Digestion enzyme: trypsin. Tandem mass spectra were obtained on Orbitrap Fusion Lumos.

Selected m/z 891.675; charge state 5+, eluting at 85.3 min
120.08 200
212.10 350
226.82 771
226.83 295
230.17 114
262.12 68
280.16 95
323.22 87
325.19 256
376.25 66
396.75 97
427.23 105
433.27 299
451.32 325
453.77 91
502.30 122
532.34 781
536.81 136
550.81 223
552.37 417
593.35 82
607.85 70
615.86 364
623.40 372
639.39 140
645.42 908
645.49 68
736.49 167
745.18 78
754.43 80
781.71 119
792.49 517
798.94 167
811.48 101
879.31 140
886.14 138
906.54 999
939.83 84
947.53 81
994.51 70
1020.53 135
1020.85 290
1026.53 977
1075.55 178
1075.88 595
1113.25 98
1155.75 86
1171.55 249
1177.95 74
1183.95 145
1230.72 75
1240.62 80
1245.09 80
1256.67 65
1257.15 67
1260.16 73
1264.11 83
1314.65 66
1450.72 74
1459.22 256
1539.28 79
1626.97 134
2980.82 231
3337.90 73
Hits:
1. [+304.2071]-QVIFNPNLFPYENMEGK[+304.2071]IDRPEEYADIATK[+304.2071] | 90%
Chemical formula: C184[13C]21H316N42[15N]6O59S
Monoisotopic mass: 4453.3450 Da
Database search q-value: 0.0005
Observed mass: 4453.339 Da
Order taken from the database: P6-N7, P10-Y11, E12-D19, R20-D26
Ion assignments: 906.54 b5 | 1026.53 y21 3+ | 645.42 b3 | 532.34 b2 | 1075.88 y22 3+ M+1 | 792.49 b4 | 552.37 y2 | 623.40 y3 | 212.10 int NP | 451.32 y1 | 433.27 b1 | 325.19 int PNL | 120.08 F immonium | 1075.55 y22 3+ | 798.94 y11 2+ | 736.49 y4 | 1113.25 y23 3+ | 939.83 y19 3+ | 1539.28 y21 2+ | 1230.72 b8 | 262.12 int FN